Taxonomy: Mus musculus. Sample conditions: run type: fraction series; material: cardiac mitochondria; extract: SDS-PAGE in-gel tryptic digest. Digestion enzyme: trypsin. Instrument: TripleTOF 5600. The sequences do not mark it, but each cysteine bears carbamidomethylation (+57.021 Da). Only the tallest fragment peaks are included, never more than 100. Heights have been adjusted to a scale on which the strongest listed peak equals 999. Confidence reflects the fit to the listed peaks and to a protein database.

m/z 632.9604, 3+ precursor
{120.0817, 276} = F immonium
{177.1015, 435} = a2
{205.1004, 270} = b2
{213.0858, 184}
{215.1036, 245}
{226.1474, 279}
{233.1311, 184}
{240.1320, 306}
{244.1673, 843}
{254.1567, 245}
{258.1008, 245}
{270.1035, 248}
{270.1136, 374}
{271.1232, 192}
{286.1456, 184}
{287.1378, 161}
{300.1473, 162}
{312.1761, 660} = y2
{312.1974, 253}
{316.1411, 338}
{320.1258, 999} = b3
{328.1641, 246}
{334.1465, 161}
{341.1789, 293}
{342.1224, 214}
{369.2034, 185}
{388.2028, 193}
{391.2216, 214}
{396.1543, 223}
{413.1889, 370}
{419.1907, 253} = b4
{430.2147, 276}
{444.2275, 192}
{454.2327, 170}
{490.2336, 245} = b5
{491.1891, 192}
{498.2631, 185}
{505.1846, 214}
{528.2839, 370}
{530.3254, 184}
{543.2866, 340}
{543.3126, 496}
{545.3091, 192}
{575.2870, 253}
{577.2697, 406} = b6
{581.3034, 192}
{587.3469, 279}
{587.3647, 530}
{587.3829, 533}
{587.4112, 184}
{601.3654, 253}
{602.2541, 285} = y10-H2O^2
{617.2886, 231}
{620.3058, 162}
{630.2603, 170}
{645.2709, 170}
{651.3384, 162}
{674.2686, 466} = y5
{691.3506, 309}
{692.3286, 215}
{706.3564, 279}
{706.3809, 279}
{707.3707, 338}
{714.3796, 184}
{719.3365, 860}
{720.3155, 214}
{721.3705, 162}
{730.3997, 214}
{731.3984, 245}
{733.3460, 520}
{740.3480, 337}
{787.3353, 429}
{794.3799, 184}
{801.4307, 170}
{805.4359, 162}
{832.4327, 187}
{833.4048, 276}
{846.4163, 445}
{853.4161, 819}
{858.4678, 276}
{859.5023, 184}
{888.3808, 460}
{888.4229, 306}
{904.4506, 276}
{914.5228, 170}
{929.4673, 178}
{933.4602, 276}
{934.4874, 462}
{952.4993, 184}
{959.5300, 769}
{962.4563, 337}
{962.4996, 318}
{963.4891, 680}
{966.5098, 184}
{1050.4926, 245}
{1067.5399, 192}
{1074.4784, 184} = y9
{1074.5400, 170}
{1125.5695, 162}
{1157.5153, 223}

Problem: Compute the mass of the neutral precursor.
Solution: M = (m/z − 1.00728) × 3 = 1895.859 Da.

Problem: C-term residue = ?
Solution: R, arginine.

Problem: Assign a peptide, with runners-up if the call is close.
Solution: GFDVASVM[Oxidation]SVTLSCDHR, probability 98%